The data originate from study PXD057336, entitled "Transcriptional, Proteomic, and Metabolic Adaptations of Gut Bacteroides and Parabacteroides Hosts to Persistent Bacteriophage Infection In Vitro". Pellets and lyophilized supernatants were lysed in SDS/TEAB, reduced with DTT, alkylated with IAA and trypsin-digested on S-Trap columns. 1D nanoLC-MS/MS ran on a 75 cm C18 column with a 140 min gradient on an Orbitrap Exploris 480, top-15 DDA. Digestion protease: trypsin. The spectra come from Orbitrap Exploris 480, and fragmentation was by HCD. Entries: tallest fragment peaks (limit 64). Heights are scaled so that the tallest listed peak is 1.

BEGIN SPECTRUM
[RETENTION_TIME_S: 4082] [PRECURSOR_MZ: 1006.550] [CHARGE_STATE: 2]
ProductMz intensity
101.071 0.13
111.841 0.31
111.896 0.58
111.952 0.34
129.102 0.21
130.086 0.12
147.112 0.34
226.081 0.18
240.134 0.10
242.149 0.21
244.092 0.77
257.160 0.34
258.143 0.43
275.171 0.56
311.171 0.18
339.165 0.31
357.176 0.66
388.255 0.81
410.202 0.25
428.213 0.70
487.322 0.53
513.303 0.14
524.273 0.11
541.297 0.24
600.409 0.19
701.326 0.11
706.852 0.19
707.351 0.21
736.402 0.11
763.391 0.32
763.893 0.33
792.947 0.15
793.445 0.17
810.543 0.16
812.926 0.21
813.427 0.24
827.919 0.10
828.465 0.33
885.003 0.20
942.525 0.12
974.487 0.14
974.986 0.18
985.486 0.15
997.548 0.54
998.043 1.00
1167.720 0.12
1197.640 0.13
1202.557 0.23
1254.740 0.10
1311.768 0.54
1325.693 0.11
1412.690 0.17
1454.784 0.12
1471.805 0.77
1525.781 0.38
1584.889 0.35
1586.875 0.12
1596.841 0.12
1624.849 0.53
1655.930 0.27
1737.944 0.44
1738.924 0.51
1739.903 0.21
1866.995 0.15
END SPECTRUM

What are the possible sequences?
  ENIALC(cam)GSSNRPIIVLQK, probability 0.99

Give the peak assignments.
- y1, 147.112
- y2, 275.171
- y3, 388.255
- y4, 487.322
- y5, 600.409
- y7, 810.543
- y10, 1167.720
- y11, 1254.740
- y12, 1311.768
- y13, 1471.805
- y13^2, 736.402
- y14, 1584.889
- y14^2, 792.947
- y15, 1655.930
- y15^2, 828.465
- y16^2, 885.003
- b2, 244.092
- b3, 357.176
- b4, 428.213
- b5, 541.297
- b6, 701.326
- b11, 1202.557
- b13, 1412.690
- b13^2, 706.852
- b14, 1525.781
- b14^2, 763.391
- b15, 1624.849
- b15^2, 812.926
- b16, 1737.944
- y1-H2O, 129.102
- y1-NH3, 130.086
- y2-H2O, 257.160
- y2-NH3, 258.143
- y13-NH3, 1454.784
- b2-H2O, 226.081
- b3-H2O, 339.165
- b4-H2O, 410.202
- b5-NH3, 524.273
- a5, 513.303
- a15, 1596.841
- p-H2O^2, 997.548
- p-NH3^2, 998.043
- int LQ, 242.149
- imm(Q), 101.071
- b13^2+i, 707.351
- b14^2+i, 763.893
- y14^2+i, 793.445
- b15^2+i, 813.427

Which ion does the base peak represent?
m/z 998.043 is p-NH3^2: the whole peptide after loss of ammonia.

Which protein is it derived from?
Heat-inducible protein (BILFYP9_04688, A0A6N2XEW0, Bacteroides intestinalis), residues 125 to 142 (shared; other genes: 6).